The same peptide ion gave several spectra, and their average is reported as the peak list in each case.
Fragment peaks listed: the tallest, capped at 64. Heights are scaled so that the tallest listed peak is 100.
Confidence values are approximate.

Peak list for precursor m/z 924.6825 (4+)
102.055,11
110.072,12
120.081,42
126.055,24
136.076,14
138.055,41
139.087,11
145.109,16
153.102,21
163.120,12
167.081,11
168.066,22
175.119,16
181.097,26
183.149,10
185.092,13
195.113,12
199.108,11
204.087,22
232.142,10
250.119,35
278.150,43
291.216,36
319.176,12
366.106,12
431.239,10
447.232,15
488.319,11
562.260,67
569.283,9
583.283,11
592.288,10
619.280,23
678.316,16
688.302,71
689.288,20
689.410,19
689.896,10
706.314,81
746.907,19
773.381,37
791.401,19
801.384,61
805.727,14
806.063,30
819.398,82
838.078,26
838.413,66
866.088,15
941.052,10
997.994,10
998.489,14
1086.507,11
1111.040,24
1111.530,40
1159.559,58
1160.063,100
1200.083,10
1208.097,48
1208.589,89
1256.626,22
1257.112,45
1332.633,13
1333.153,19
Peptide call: (+144.10)-SSGADGSLPST(+79.97)PPPPEEEEDDLYRQSLEIISR 60%; alternatively (+144.10)-SSGADGSLPS(+79.97)TPPPPEEEEDDLYRQSLEIISR 40%
Taxon: Mus musculus
Peak annotations under the best match: imm E = 102.055, imm Y = 136.076, intact tag = 145.109, internal PS-H2O = 167.081, y1 = 175.119, internal PS = 185.092, internal PP = 195.113, b1 = 232.142, b2 = 319.176, internal PST(+79.97) = 366.106, b4 = 447.232, y4 = 488.319, b5 = 562.260, b6 = 619.280, a7 = 678.316, b7-H2O = 688.302, y11^2 = 689.410, b7 = 706.314, y12^2 = 746.907, y19^3 = 773.381, a8 = 791.401, b8-H2O = 801.384, y20^3 = 805.727, y20^3 isotope = 806.063, b8 = 819.398, y21^3 = 838.078, y21^3 isotope = 838.413, y16^2 = 997.994, y16^2 isotope = 998.489, b11-H3PO4 = 1086.507, y18^2 = 1111.040, y18^2 isotope = 1111.530, y19^2 = 1159.559, y19^2 isotope = 1160.063, y20^2 = 1208.097, y20^2 isotope = 1208.589, y21^2 = 1256.626, y21^2 isotope = 1257.112

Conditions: The sample derives from Mus musculus. Precursor fragmentation: HCD.